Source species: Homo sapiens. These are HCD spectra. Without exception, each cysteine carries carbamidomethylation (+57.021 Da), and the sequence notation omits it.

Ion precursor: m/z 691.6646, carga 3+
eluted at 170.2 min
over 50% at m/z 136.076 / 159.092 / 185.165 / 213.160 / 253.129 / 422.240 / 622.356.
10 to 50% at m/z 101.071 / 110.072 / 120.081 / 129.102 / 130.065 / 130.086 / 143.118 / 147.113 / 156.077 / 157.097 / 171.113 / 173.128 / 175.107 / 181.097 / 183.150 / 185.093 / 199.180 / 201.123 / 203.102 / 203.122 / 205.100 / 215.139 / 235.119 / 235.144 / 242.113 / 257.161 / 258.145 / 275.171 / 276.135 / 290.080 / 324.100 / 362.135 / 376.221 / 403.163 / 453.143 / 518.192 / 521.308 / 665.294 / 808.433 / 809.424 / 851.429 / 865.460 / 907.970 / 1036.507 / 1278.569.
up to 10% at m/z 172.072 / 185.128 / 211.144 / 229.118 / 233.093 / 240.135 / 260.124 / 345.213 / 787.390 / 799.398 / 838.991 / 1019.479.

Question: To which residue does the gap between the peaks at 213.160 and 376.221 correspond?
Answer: The match is tyrosine (Y): gap 163.061, residue mass 163.063.

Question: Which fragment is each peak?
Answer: {"y1 +K": 147.113, "y2 +Q": 275.171, "y3 +F": 422.240, "y4 +V": 521.308, "y5 +T": 622.356, "y6 +W": 808.433, "y7 +G": 865.460, "b2 +LV": 213.160, "b3 +Y": 376.221, "b5 +CE": 665.294, "y1-H2O": 129.102, "y1-NH3": 130.086, "y2-H2O": 257.161, "y2-NH3": 258.145, "y12-NH3": 1278.569, "a2": 185.165, "int(GN)": 172.072, "int(TV-CO)": 173.128, "int(TV)": 201.123, "int(ID)": 229.118, "int(FQ)": 276.135, "int(CE)": 290.080, "int(YC)": 324.100, "int(CEI)": 403.163, "int(YCE)": 453.143, "int(CEID)": 518.192, "immonium Q": 101.071, "immonium F": 120.081, "immonium Y": 136.076, "immonium W": 159.092}

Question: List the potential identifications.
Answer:
1) LVYCEIDGSGNGWTVFQK (almost certain)